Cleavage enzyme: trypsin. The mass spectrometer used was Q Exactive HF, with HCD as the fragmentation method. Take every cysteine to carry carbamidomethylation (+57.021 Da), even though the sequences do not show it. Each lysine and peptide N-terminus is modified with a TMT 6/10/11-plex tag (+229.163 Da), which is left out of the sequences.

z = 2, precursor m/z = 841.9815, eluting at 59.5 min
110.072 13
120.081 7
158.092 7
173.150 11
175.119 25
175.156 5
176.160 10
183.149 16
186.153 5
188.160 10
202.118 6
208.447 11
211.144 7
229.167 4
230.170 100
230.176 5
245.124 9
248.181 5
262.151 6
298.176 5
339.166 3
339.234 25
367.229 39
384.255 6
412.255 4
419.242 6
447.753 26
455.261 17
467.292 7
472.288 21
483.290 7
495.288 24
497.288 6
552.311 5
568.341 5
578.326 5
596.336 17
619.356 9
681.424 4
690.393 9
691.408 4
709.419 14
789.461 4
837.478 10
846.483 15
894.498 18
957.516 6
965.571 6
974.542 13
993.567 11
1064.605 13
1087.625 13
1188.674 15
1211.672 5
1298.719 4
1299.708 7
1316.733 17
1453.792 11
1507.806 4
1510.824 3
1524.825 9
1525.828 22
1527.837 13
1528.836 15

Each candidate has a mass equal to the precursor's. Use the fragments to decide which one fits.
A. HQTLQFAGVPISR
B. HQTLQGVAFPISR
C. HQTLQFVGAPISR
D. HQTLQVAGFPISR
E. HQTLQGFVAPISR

Choose B, HQTLQGVAFPISR.

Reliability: very high
Ion assignments: 110.072 (immonium H), 120.081 (immonium F), 158.092 (y1-17), 175.119 (y1), 183.149 (internal-PI-28), 211.144 (internal-PI), 230.170 (intact tag), 245.124 (y2-17), 262.151 (y2), 298.176 (internal-PIS), 339.234 (a1), 367.229 (b1), 447.753 (b6(2+)), 455.261 (y4-17), 467.292 (a2), 472.288 (y4), 495.288 (b2), 497.288 (b7(2+)), 568.341 (a3), 578.326 (b3-18), 596.336 (b3), 619.356 (y5), 681.424 (a4), 690.393 (y6), 691.408 (b4-18), 709.419 (b4), 789.461 (y7), 837.478 (b5), 846.483 (y8), 894.498 (b6), 957.516 (y9-17), 965.571 (a7), 974.542 (y9), 993.567 (b7), 1064.605 (b8), 1087.625 (y10), 1188.674 (y11), 1211.672 (b9), 1298.719 (y12-18), 1299.708 (y12-17), 1316.733 (y12)